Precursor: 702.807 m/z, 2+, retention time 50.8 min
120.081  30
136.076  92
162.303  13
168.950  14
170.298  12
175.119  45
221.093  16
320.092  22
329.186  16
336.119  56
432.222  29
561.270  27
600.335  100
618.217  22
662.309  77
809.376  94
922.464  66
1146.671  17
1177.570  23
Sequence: YGDM(+15.99)LFTEQER (prob. 0.99)
Modifications: oxidation on M4 | Elemental formula: C60H89N15O22S | Source protein: Eftud2 protein (PTSG_02762, F2U388) | Protein positions: 184-194 | Organism: Salpingoeca rosetta | Observed mass: 1403.599 Da | Order not fixed by the main ion series: Y1-G2, Q9-E10
Identified fragments: y6 = 809.376, immonium Y = 136.076, y5 = 662.309, y7 = 922.464, b3 = 336.119, y1 = 175.119, immonium F = 120.081, y3 = 432.222, y4 = 561.270, internal-GDM(+15.99) = 320.092, b2 = 221.093

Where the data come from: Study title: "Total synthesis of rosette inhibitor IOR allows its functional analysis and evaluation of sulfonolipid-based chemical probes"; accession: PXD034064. The protease used was trypsin.